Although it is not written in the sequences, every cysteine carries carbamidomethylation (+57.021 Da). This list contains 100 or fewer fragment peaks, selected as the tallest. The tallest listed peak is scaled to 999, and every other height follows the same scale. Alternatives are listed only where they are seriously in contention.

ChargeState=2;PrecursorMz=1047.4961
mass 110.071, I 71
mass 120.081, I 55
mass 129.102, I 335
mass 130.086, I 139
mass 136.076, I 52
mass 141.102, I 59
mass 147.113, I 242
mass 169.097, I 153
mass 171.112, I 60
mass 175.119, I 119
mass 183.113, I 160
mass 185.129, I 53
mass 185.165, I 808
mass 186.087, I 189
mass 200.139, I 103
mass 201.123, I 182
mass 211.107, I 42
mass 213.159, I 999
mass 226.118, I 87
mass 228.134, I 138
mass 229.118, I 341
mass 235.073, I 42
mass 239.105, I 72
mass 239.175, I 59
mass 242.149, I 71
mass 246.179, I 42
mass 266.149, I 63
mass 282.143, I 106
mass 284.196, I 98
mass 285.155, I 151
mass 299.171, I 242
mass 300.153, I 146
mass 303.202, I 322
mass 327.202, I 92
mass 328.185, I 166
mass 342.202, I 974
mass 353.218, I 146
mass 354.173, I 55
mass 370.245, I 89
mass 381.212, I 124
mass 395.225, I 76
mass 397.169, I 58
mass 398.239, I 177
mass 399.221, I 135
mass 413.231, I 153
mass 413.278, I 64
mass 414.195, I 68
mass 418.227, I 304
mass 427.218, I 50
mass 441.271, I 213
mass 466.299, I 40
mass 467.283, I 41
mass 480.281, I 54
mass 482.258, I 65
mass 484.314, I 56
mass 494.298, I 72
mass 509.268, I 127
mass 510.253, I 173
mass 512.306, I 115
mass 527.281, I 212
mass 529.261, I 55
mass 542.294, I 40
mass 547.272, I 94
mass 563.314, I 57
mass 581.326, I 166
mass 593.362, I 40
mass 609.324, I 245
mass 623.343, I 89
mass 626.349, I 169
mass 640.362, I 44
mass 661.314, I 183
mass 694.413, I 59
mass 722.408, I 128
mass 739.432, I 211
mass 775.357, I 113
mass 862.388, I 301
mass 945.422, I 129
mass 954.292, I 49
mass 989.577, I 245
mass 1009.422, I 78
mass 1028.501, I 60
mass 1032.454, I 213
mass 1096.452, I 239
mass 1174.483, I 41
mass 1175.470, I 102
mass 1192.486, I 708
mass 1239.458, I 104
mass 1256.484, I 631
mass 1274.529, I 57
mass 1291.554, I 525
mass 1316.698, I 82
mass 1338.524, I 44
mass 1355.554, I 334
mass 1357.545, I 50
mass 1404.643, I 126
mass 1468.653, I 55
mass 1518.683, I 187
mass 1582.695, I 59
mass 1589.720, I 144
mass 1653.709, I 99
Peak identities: 147.11 y1+; 246.18 y2+; 303.20 y3+; 418.23 y4+; 547.27 y5+; 661.31 y6+; 775.36 y7+; 862.39 y8+; 1009.42 y9+; 1096.45 y10+; 1256.48 y11+; 1355.55 y12+; 1653.71 y15+; 213.16 b2+; 342.20 b3+; 441.27 b4+; 512.31 b5+; 626.35 b6+; 739.43 b7+; 129.10 y1-H2O+; 130.09 y1-NH3+; 529.26 y5-H2O+; 945.42 y9-CH4SO+; 1032.45 y10-CH4SO+; 1192.49 y11-CH4SO+; 1239.46 y11-NH3+; 1291.55 y12-CH4SO+; 1338.52 y12-NH3+; 1404.64 y13-CH4SO+; 1518.68 y14-CH4SO+; 1589.72 y15-CH4SO+; 494.30 b5-H2O+; 609.32 b6-NH3+; 722.41 b7-NH3+; 185.17 a2+; 413.28 a4+; 484.31 a5+; 171.11 VA internal; 186.09 AN internal; 200.14 NL-CO internal; 201.12 VE-CO internal; 211.11 VE-H2O internal; 228.13 NL internal; 229.12 VE internal; 235.07 SM(ox) internal; 282.14 EVA-H2O internal; 285.16 VAN internal; 299.17 ANL internal; 300.15 EVA internal; 327.20 NLV internal; 328.19 VEV internal; 398.24 VANL internal; 399.22 VEVA internal; 414.20 EVAN internal
Likeliest peptide: LVEVANLVCSM(ox)SNNEDGVK (99%)
Formula: C85H144N24O33S2
Monoisotopic mass: 2092.9769 Da
Precursor error: +0.4 ppm
Observed mass: 2092.978 Da
Stretches of unproven order: L1-V2

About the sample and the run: Species listed for the study: Spodoptera frugiperda and Trichoplusia ni. Sample conditions: strain: Sf21; material: cells; extract: tryptic peptides, high pH reversed-phase prefractionated; method: MaxQuant Andromeda peak list, HCD FTMS. The proteins were cleaved with trypsin. Fragments with a clear isotope pattern were recalculated as singly charged ions.